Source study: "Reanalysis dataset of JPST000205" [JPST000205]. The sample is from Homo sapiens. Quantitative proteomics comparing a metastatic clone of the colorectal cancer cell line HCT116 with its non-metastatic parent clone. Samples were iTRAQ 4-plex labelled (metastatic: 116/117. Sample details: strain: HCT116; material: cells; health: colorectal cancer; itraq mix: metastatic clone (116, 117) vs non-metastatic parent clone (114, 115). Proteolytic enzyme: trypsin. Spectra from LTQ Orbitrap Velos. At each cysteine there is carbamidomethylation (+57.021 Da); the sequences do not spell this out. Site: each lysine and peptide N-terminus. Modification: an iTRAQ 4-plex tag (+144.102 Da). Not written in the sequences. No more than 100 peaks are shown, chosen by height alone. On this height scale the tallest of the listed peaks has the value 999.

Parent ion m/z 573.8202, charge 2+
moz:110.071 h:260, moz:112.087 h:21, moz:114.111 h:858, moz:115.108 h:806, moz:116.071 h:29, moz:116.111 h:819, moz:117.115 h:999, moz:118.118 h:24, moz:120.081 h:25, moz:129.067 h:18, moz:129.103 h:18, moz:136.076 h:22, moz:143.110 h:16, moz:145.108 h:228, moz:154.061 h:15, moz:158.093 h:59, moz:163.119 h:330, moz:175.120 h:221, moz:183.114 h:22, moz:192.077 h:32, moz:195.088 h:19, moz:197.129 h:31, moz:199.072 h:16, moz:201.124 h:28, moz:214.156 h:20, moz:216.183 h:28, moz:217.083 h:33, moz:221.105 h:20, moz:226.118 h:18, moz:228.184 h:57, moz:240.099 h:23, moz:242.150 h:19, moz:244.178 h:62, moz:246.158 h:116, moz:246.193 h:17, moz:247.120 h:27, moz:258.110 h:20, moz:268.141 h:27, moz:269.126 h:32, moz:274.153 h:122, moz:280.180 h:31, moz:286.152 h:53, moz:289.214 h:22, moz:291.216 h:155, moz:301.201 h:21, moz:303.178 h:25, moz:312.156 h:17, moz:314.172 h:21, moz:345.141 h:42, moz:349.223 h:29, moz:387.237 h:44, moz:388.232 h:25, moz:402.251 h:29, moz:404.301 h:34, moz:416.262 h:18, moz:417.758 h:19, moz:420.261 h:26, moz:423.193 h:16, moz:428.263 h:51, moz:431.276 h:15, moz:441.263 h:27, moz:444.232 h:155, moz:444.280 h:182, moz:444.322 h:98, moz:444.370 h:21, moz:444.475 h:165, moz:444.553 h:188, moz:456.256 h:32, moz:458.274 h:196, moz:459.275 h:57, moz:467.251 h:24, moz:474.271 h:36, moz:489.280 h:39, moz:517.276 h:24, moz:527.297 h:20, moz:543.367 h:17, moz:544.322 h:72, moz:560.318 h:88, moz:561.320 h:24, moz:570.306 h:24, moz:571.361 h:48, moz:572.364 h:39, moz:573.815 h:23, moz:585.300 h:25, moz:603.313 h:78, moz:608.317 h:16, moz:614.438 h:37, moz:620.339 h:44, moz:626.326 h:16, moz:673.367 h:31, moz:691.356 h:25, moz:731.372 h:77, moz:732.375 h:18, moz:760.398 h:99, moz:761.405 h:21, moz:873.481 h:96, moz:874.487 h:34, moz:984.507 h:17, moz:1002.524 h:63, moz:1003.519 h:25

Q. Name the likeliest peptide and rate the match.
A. ELSEQIQR (prob. 90%)

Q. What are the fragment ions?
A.
ion	m/z
immonium R-NH3	112.087
reporter	114.111
reporter	115.108
reporter	116.111
reporter	117.115
reporter isotope	118.118
cleaved tag	145.108
y1-NH3	158.093
y1	175.120
a1	246.158
b1	274.153
y2-NH3	286.152
y2	303.178
internal SEQ	345.141
b2	387.237
y3	416.262
b3-H2O	456.256
b3	474.271
y4-NH3	527.297
y4	544.322
prec 2+	573.815
b4-H2O	585.300
b4	603.313
y5	673.367
b5	731.372
b5 isotope	732.375
y6	760.398
y6 isotope	761.405
y7	873.481
y7 isotope	874.487

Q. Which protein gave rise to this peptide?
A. Ezrin (EZR, P15311), residues 364 to 371.

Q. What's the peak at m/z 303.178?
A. Ion y2 is the peak at m/z 303.178: the last 2 residues (QR), charge 1+.

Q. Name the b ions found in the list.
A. b1, b2, b3, b4 and b5.